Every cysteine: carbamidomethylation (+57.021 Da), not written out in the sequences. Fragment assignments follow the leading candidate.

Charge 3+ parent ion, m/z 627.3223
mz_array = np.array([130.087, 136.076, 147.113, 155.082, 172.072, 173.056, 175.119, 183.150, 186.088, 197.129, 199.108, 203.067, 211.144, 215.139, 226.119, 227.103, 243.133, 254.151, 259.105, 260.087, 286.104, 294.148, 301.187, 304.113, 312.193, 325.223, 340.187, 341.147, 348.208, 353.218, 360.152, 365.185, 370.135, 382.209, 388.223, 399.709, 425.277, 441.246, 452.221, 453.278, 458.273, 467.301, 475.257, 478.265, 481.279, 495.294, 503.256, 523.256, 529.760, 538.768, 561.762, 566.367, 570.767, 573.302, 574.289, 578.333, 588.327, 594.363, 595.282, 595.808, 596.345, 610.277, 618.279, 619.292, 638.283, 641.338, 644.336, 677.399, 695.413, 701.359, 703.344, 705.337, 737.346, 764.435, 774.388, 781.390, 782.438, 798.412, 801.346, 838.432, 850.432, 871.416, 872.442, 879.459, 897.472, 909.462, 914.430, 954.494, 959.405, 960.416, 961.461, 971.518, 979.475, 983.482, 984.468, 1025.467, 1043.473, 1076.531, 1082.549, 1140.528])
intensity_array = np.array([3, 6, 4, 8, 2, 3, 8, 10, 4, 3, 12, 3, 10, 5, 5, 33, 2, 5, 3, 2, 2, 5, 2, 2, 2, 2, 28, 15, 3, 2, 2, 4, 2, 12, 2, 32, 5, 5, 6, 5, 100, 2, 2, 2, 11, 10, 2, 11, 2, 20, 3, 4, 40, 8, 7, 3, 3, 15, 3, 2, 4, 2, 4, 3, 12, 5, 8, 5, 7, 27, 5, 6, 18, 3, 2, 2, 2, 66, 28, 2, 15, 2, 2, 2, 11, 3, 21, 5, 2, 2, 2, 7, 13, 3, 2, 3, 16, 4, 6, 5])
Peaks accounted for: 175.119 y1; 197.129 b2; 226.119 internal-PGA; 254.151 b3; 260.087 internal-SDG; 286.104 internal-TSD-H2O; 304.113 internal-TSD; 325.223 a4; 341.147 internal-PGAD; 353.218 b4; 382.209 internal-PGVQ; 399.709 y8^2; 441.246 y4-NH3; 458.273 y4; 481.279 b5; 495.294 internal-PGVQI; 566.367 a6; 573.302 y5; 594.363 b6; 596.345 internal-PGVQIT; 644.336 y6; 677.399 b7-H2O; 695.413 b7; 701.359 y7; 764.435 b8-H2O; 781.390 y8-NH3; 782.438 b8; 798.412 y8; 879.459 b9-H2O; 897.472 b9; 954.494 b10; 983.482 y10; 1082.549 b11
Candidate: VPGVQITSDGQPGADPSVR
Conf.: firm, 98%
Next best: none close
Modifications: none | Monoisotopic mass: 1878.9436 Da | Matched intensity: 46% | Cleavages seen: 15 of 18 | Protein match: TonB-dependent outer membrane receptor (PBR_0340, D8DXZ1) | Organism: Segatella baroniae | Measured neutral mass: 1878.945 Da
Likely also present: LPEIYDASAM[+15.9949]K [z=2] - 147.113 y1; 211.144 b2; 294.148 y2; 340.187 b3; 365.185 y3; 452.221 y4; 523.256 y5; 638.283 y6; 801.346 y7; 914.430 y8; 1043.473 y9; 1140.528 y10

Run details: The sample is from Segatella baroniae B14. Prevotella bryantii B14 was grown anaerobically with or without monensin (ethanol vehicle control) and sampled over 72 h for label-free proteomics. The design compares monensin-treated and control cultures across time points, with triplicate cultures. Recorded for this sample: strain: B14; material: cells; medium: M2-B. The peptides result from digestion with trypsin. Spectra from Q Exactive HF, fragmentation method HCD.